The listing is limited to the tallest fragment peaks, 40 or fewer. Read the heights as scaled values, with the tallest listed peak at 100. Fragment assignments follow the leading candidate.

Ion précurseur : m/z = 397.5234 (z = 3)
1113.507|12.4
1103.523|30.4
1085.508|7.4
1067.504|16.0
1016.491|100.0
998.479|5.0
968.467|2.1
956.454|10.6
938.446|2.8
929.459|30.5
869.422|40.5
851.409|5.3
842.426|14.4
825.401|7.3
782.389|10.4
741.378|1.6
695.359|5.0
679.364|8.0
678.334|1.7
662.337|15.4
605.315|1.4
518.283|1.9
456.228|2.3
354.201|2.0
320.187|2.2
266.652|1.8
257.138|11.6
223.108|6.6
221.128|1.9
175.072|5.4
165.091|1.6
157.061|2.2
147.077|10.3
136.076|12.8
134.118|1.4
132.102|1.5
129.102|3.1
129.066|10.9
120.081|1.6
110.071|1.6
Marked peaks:
y6 679.364
y7 +Y 842.426
y8 +S 929.459
y9 +S 1016.491
y10 +S 1103.523
b2 +SS 175.072
y4-NH3 518.283
y5-NH3 605.315
y6-NH3 662.337
y7-NH3 825.401
y8-H2O^2 456.228
y9-H2O 998.479
y10-H2O 1085.508
b2-H2O 157.061
a2 147.077
F immonium 120.081
Y immonium 136.076
Ranking: {"SSSSYGSGRRF": "99%"}
Modified residues: none; Mass error: +0.6 ppm; Explained intensity: 62%; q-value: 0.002; Observed mass: 1189.548 Da; Stretches of unproven order: G6-F11

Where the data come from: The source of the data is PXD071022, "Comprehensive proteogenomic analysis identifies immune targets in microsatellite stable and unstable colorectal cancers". Organism: Homo sapiens. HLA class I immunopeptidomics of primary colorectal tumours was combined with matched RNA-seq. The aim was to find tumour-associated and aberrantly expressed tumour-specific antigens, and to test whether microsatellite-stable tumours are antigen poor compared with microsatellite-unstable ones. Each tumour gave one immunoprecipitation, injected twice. Conditions of this sample: material: primary tumor tissue (large intestine); clinical group: colorectal adenocarcinoma; extract: HLA class I peptides (W6/32 immunoprecipitation). Protease: none. The mass spectrometer was Orbitrap Ascend.